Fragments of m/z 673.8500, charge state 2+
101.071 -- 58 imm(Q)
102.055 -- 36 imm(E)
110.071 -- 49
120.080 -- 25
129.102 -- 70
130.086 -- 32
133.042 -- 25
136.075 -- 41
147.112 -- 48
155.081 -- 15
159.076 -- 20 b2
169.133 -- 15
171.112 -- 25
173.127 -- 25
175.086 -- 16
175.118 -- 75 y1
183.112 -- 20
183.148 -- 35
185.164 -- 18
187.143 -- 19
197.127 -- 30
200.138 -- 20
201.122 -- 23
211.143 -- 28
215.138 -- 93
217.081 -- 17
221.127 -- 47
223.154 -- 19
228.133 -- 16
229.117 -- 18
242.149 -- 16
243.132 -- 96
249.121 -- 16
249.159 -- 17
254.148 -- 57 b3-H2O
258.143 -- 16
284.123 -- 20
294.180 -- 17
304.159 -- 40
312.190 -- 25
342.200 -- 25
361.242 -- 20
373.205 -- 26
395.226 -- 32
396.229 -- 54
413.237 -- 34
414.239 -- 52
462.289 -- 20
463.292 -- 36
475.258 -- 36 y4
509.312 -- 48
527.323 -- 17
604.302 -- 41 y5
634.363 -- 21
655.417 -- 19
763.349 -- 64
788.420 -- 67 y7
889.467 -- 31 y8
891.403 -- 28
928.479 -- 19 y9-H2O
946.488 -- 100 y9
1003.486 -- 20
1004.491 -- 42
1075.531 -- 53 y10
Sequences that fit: {"ASLEGTLAETQAR": 0.99}
Molecular formula: C55H95N17O22
Error: +1.3 ppm
Share of listed intensity explained: 27%
Backbone bonds with an ion: 8 of 12
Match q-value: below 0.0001
Neutral mass: 1345.685 Da

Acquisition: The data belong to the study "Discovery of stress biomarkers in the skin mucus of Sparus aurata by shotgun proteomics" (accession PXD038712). The sample was prepared from Sparus aurata. Sample details: material: skin mucus; treatment: repeated net-handling. Protein cleavage by trypsin. Instrument | Q Exactive.